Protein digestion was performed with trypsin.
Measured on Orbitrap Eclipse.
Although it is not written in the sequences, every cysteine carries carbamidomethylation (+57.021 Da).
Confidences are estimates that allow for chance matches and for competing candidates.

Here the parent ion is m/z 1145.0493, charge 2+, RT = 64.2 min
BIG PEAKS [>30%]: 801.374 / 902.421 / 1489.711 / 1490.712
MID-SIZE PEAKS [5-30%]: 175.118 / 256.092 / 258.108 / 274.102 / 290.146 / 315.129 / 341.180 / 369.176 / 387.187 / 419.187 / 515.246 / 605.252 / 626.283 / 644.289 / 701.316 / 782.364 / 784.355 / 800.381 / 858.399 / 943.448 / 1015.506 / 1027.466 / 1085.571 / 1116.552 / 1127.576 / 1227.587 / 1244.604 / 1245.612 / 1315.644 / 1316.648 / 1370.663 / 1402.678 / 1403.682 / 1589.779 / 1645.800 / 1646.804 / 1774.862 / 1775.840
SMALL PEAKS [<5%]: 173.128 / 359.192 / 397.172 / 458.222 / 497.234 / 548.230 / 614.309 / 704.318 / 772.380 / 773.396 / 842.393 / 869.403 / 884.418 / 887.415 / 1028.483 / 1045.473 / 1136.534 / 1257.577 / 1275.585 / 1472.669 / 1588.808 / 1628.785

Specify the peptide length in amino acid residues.
Peptide length = 22 residues.

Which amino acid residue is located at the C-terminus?
Arginine, R.

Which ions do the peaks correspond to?
y7 801.374 | y8 902.421 | y14 1489.711 | y10 1116.552 | y13+i 1403.682 | y5 605.252 | y13 1402.678 | y12+i 1316.648 | y11+i 1245.612 | y11 1244.604 | y12 1315.644 | y9 1015.506 | y1 175.118 | b4-H2O 369.176 | y16 1645.800 | b3 274.102 | b5 515.246 | b8 800.381 | b6 644.289 | b3-H2O 256.092 | b7 701.316 | y2 290.146 | internal QE 258.108 | internal QEG 315.129 | b4 387.187 | y3 419.187 | y18-NH3(2+) 943.448 | b11-H2O 1027.466 | y11-NH3 1227.587 | b6-H2O 626.283 | b8-H2O 782.364 | a4 359.192 | a8 772.380 | b9 887.415 | b5-H2O 497.234 | y16-NH3 1628.785 | b9-H2O 869.403 | y8-H2O 884.418 | prec-NH3(2+) 1136.534 | y6 704.318 | y4 548.230 | b11 1045.473 | internal SLQE 458.222

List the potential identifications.
ADSLQEGVSSAQTITPVGEEDR (near certain, 99%)

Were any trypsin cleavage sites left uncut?
No missed cleavages.

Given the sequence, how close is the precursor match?
The calculated m/z is 1145.0457, so the error is +3.2 ppm.

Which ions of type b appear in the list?
b3, b4, b5, b6, b7, b8, b9 and b11.

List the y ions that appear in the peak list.
y1, y2, y3, y4, y5, y6, y7, y8, y9, y10, y11, y12, y13, y14 and y16.